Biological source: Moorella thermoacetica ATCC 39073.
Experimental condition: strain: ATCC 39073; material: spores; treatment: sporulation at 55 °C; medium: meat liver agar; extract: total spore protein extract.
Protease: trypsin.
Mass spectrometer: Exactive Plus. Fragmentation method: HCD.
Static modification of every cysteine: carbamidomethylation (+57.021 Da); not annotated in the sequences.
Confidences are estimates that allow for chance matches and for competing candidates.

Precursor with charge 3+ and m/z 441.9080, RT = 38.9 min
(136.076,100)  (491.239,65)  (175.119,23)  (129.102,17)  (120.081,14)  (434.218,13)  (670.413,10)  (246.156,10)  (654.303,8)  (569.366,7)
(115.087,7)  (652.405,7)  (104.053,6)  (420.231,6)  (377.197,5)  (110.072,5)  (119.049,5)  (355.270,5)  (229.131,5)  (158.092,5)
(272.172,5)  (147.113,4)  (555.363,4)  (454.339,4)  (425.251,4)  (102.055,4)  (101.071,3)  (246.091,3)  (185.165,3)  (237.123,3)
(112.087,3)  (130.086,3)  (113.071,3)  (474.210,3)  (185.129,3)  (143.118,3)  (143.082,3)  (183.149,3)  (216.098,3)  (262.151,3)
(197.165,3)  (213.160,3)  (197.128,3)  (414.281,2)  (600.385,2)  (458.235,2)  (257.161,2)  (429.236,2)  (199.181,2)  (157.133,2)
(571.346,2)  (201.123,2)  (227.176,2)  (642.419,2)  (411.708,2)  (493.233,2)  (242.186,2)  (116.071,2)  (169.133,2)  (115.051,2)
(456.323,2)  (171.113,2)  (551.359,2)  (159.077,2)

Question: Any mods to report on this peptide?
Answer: No modification to report.

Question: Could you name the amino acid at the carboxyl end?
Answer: Arginine, written R.

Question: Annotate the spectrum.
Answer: 175.119 is y1, 246.156 is y2, 377.197 is y3, 434.218 is y4, 491.239 is y5, 654.303 is y6, 242.186 is b2, 355.270 is b3, 454.339 is b4, 569.366 is b5, 670.413 is b6, 158.092 is y1-NH3, 229.131 is y2-NH3, 474.210 is y5-NH3, 169.133 is b3-H2O^2, 551.359 is b5-H2O, 652.405 is b6-H2O, 642.419 is a6, 115.051 is internal GG, 185.165 is internal IV-CO, 199.181 is internal LI-CO, 213.160 is internal IV, 227.176 is internal LI, 246.091 is internal GGM, 429.236 is internal IVDT, 104.053 is immonium M, 112.087 is immonium R-NH3, 136.076 is immonium Y

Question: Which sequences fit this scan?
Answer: KLIVDTYGGMAR
Estimated confidence: very strong, 99%

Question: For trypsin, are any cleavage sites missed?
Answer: 1, C-terminal to K1.

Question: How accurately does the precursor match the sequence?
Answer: Theoretical m/z 441.9078; mass error +0.4 ppm.